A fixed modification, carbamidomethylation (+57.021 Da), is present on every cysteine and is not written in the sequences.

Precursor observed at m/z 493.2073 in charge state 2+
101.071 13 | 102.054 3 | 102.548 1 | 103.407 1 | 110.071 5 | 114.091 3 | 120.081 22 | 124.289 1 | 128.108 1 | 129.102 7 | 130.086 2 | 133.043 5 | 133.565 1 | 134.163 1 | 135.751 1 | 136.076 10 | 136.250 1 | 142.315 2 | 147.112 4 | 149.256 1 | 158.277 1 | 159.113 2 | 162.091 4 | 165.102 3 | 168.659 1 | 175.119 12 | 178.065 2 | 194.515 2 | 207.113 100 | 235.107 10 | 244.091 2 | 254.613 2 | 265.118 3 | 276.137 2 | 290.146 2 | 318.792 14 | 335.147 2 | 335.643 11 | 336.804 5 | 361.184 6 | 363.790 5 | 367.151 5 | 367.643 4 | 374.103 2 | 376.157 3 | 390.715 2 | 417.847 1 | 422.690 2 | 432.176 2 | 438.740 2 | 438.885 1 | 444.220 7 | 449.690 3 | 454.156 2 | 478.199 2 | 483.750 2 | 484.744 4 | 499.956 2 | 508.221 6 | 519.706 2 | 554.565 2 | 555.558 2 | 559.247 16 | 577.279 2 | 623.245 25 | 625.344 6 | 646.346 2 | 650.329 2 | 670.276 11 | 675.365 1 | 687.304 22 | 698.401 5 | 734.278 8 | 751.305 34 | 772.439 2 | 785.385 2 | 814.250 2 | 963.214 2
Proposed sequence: SFQDM[Oxidation]ADR [0.99]
PTMs: oxidation on M5
Calculated monoisotopic mass: 984.3971 Da
Backbone bonds with an ion: 7 of 7
Protein: Exocyst complex component 4 (EXOC4, Q96A65)
Residues: 766-773
Species: Homo sapiens
Measured neutral mass: 984.400 Da
Residues whose order the peaks leave open: none
Ion assignments:
101.07	imm Q
120.08	imm F
175.12	y1+
207.11	a2+
235.11	b2+
244.09	int QD
254.61	y4++
276.14	int FQ
290.15	y2+
361.18	y3+
367.15	y6-H2O++
367.64	y6-NH3++
376.16	y6++
444.22	y4-CH4SO+
449.69	y7++
478.20	b4+
508.22	y4+
559.25	y5-CH4SO+
623.25	y5+
687.30	y6-CH4SO+
734.28	y6-NH3+
751.31	y6+

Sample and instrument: Organism(s): Homo sapiens. Digestion protease: trypsin. The fragments were produced by HCD.